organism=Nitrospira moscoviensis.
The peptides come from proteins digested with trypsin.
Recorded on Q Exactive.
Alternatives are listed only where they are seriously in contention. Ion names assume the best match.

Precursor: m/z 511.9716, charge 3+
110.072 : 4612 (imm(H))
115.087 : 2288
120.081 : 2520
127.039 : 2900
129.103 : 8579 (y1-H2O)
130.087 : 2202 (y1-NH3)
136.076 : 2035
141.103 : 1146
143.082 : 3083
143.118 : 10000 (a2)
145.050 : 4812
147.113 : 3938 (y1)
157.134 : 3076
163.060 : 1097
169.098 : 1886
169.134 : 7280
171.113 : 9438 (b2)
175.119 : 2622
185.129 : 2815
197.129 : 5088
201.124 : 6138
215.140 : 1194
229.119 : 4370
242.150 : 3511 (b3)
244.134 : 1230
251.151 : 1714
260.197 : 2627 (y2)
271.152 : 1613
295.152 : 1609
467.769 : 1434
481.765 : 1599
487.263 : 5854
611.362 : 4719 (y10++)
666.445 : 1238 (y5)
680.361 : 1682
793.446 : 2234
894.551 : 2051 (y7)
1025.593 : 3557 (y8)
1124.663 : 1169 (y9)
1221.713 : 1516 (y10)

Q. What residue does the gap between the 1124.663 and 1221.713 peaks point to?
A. The difference is 97.050, which corresponds to proline (P), residue mass 97.053.

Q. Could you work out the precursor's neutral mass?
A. Take the m/z, subtract 1.00728, multiply what remains by 3, and you get 1532.893 Da.

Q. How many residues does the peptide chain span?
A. It contains 14 residues.

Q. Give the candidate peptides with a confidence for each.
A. {"VAAAPVMLDRLHLK": "high"}

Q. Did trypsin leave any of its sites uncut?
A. Yes, 1; the enzyme did not cut after R10.

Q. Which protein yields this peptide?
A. Arginine biosynthesis bifunctional protein ArgJ (argJ, A0A0K2GBD1), residues 51 to 64.